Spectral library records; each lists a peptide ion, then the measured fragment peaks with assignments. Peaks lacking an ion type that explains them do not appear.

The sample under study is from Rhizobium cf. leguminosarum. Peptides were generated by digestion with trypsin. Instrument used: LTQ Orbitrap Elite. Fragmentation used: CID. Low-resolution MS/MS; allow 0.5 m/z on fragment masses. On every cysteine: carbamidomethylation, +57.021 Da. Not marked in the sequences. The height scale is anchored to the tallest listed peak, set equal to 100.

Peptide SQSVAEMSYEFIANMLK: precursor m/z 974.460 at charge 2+
(384.1 13.2)(b_4-18) (391.0 11.3)(y_3) (505.0 29.0)(y_4) (576.1 35.8)(y_5)
(577.2 13.0)(y_5 13C) (689.3 25.7)(y_6) (690.3 9.3)(y_6 13C) (715.1 9.7)(b_7-18)
(836.4 18.0)(y_7) (965.4 28.8)(y_8) (1094.4 10.7)(b_10-18) (1128.4 62.7)(y_9)
(1129.5 48.0)(y_9 13C) (1215.5 100.0)(y_10) (1216.5 59.1)(y_10 13C) (1241.4 12.6)(b_11-18)
(1242.3 9.5)(b_11-18 13C) (1259.4 11.0)(b_11) (1346.6 55.3)(y_11) (1355.5 16.8)(b_12-17)
(1372.5 27.4)(b_12) (1425.5 11.2)(b_13-18) (1443.5 31.7)(b_13) (1444.5 23.4)(b_13 13C)
(1475.6 46.9)(y_12) (1476.5 41.6)(y_12 13C) (1546.6 56.3)(y_13) (1547.6 57.4)(y_13 13C)
(1557.6 14.4)(b_14) (1558.5 10.5)(b_14 13C) (1732.7 13.8)(y_15) (1801.7 26.0)(b_16)
(1802.6 24.4)(b_16 13C)
Reliability: 99%

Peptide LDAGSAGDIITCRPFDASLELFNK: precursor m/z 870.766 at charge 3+
(515.2 8.5)(b_6) (572.2 5.0)(b_7) (687.2 7.6)(b_8) (719.3 9.0)(y_12^2)
(794.8 21.6)(y_22^3) (799.4 9.4)(y_13^2) (849.4 48.5)(y_14^2) (895.4 5.6)(b_10-18)
(905.9 41.4)(y_15^2) (913.5 5.4)(b_10) (921.4 8.3)(y_8) (922.4 5.6)(y_8 13C)
(962.4 23.5)(y_16^2) (1020.5 24.3)(y_17^2) (1048.9 100.0)(y_18^2) (1084.5 78.6)(y_19^2)
(1128.0 46.6)(y_20^2) (1156.0 33.3)(y_21^2) (1183.6 4.8)(y_10) (1192.0 48.1)(y_22^2)
(1249.5 10.0)(y_23^2)
Reliability: 99%

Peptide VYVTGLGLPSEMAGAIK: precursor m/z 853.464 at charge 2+
(605.3 3.4)(a_6) (615.3 4.3)(b_6-18) (633.3 13.0)(b_6) (634.3 3.4)(b_6 13C)
(690.3 6.9)(b_7) (722.4 7.9)(y_15^2) (775.4 9.9)(a_8) (785.4 17.0)(b_8-18)
(786.3 4.5)(b_8-18 13C) (803.4 36.0)(b_8) (804.3 5.5)(b_8 13C) (900.5 2.4)(b_9)
(903.4 100.0)(y_9) (904.4 19.0)(y_9 13C) (1016.5 15.4)(y_10) (1017.5 4.3)(y_10 13C)
(1055.6 6.0)(y_11-18) (1073.5 60.3)(y_11) (1074.5 13.3)(y_11 13C) (1186.6 7.2)(y_12)
(1187.6 2.7)(y_12 13C) (1243.7 14.1)(y_13) (1244.6 4.8)(y_13 13C) (1344.7 6.7)(y_14)
(1345.7 4.4)(y_14 13C) (1446.8 2.6)(b_15)
Reliability: 99%

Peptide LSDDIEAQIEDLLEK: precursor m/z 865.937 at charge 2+
(316.0 4.3)(b_3) (389.0 10.4)(y_3) (413.0 3.8)(b_4-18) (431.0 17.2)(b_4)
(502.2 9.6)(y_4) (516.1 10.1)(a_5) (526.1 4.9)(b_5-18) (544.2 13.0)(b_5)
(617.2 29.1)(y_5) (655.1 6.6)(b_6-18) (673.2 15.4)(b_6) (716.3 5.3)(a_7)
(726.2 6.4)(b_7-18) (744.2 16.7)(b_7) (746.3 37.1)(y_6) (747.3 9.4)(y_6 13C)
(841.4 4.4)(y_7-18) (859.4 8.7)(y_7) (872.3 3.9)(b_8) (967.5 5.7)(b_9-18)
(969.4 6.0)(y_8-18) (970.4 10.6)(y_8-17) (985.4 17.0)(b_9) (986.4 8.2)(b_9 13C)
(987.4 45.0)(y_8) (988.5 14.3)(y_8 13C) (1058.5 92.8)(y_9) (1059.5 35.5)(y_9 13C)
(1114.4 11.9)(b_10) (1169.5 7.3)(y_10-18) (1187.5 100.0)(y_10) (1188.5 41.5)(y_10 13C)
(1229.5 9.8)(b_11) (1230.5 4.8)(b_11 13C) (1300.6 14.3)(y_11) (1301.6 4.5)(y_11 13C)
(1342.6 13.0)(b_12) (1415.6 7.0)(y_12) (1455.6 6.8)(b_13) (1456.6 5.9)(b_13 13C)
(1530.7 6.3)(y_13) (1531.7 5.6)(y_13 13C) (1584.7 9.6)(b_14)
Reliability: 99%

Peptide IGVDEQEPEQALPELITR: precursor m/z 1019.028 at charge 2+
(625.2 4.3)(b_6-17) (728.4 94.0)(y_6) (729.4 36.7)(y_6 13C) (753.2 8.0)(b_7-18 or y_13-18^2)
(771.3 19.0)(b_7) (772.3 5.0)(b_7 13C) (841.5 16.0)(y_7) (912.4 10.5)(y_8)
(913.5 4.7)(y_8 13C) (969.4 5.4)(a_9) (997.4 4.4)(b_9) (1009.9 8.7)(p-18^2)
(1040.5 7.2)(y_9) (1125.5 5.2)(b_10) (1179.5 6.1)(b_11-17) (1196.5 14.8)(b_11)
(1197.5 10.7)(b_11 13C) (1249.6 4.7)(y_11-17) (1266.7 100.0)(y_11) (1267.7 73.3)(y_11 13C)
(1291.7 8.2)(b_12-18) (1292.6 9.8)(b_12-17) (1309.6 43.9)(b_12) (1310.6 32.6)(b_12 13C)
(1395.9 11.5)(y_12) (1396.7 12.0)(y_12 13C) (1523.8 9.3)(y_13) (1535.7 6.4)(b_14)
(1648.7 6.2)(b_15) (1649.8 5.5)(b_15 13C)
Reliability: 99%